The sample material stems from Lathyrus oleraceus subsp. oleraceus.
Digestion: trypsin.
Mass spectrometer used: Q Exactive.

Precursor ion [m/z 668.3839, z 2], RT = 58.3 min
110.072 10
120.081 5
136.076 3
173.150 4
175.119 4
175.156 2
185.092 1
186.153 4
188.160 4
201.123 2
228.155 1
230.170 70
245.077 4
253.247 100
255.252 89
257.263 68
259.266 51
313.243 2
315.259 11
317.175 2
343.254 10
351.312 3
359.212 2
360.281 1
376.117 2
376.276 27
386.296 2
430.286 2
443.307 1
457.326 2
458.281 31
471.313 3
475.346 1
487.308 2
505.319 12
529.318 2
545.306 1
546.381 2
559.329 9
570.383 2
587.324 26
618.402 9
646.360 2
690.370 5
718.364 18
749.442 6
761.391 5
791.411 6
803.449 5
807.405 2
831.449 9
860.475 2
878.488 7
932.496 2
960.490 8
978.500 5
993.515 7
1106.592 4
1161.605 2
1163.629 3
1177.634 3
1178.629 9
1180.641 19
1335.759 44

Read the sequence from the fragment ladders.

The precursor's neutral mass is 1334.753 Da, given m/z 668.3839 and charge 2+.

From a start of water plus a proton (19.018), the y ions read from the C-terminal end:
y1 376.276: +357.258 = K(+229.16)
y2 505.319: +129.043 = E
y3 618.402: +113.083 = L/I
y4 749.442: +131.040 = M
y5 878.488: +129.046 = E
y6 993.515: +115.027 = D
From the end of the y ladder to the whole peptide (MH+): 342.25 = L/I with the terminal +229.16

b series, read from the N-terminus, starting from a proton (1.007):
b1 343.254: +342.247 = L/I with the terminal +229.16
b2 458.281: +115.027 = D
b3 587.324: +129.043 = E
b4 718.364: +131.040 = M
b5 831.449: +113.085 = L/I
b6 960.490: +129.041 = E
(MH+ - H2O) less the final b ion: 357.26 = K(+229.16)

Matched peptide: [TMT6plex]-LDEMLEK[TMT6plex]. Calculated mass: 1334.752 Da. Telling L from I takes more than these masses.

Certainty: 98%
Identified fragments:
- y(1), 376.276
- y(2), 505.319
- y(3), 618.402
- y(4), 749.442
- y(5), 878.488
- y(6), 993.515
- b(1), 343.254
- b(2), 458.281
- b(3), 587.324
- b(4), 718.364
- b(5), 831.449
- b(6), 960.490
- y(2)-H2O, 487.308
- y(5)-H2O, 860.475
- a(1), 315.259
- a(2), 430.286
- a(3), 559.329
- a(4), 690.370
- a(5), 803.449
- a(6), 932.496
- p, 1335.759
- int. DEM, 376.117
- cleaved tag, 230.170